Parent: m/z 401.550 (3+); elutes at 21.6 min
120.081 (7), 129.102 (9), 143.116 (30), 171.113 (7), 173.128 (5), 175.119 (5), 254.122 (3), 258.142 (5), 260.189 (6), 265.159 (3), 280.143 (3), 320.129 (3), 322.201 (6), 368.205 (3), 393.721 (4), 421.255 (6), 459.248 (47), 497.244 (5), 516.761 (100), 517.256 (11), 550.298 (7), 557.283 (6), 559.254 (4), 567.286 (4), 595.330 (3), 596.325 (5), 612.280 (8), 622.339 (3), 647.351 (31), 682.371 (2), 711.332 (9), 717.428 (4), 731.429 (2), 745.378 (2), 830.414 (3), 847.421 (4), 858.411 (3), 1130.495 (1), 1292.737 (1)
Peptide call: GLDNRPEVFR
ID confidence: near certain
Elemental formula: C52H83N17O16; Calculated monoisotopic mass: 1201.6204 Da; Backbone bonds with an ion: 6 of 9; Measured neutral mass: 1201.628 Da
Explained peaks:
120.081 7 imm. F
129.102 9 ?
143.116 30 a2
171.113 7 b2
173.128 5 ?
175.119 5 y1
254.122 3 ?
258.142 5 a3
260.189 6 ?
265.159 3 ?
280.143 3 ?
320.129 3 ?
322.201 6 ?
368.205 3 internal-NRP
393.721 4 y6-NH3^2
421.255 6 y3
459.248 47 y7^2
497.244 5 internal-NRPE
516.761 100 y8^2
517.256 11 ?
550.298 7 y4
557.283 6 ?
559.254 4 ?
567.286 4 ?
595.330 3 ?
596.325 5 ?
612.280 8 ?
622.339 3 ?
647.351 31 y5
682.371 2 ?
711.332 9 ?
717.428 4 ?
731.429 2 ?
745.378 2 ?
830.414 3 ?
847.421 4 ?
858.411 3 ?
1130.495 1 ?
1292.737 1 ?

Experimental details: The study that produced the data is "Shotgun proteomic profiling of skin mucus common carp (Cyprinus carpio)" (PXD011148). Sample from Cyprinus carpio. Experimental condition: material: skin mucus; treatment: Ichthyophthirius multifiliis exposure by cohabitation; time: 9 days post-exposure; group: exposed 9 days. Proteolysis: trypsin. Tandem mass spectra were obtained on TripleTOF 5600.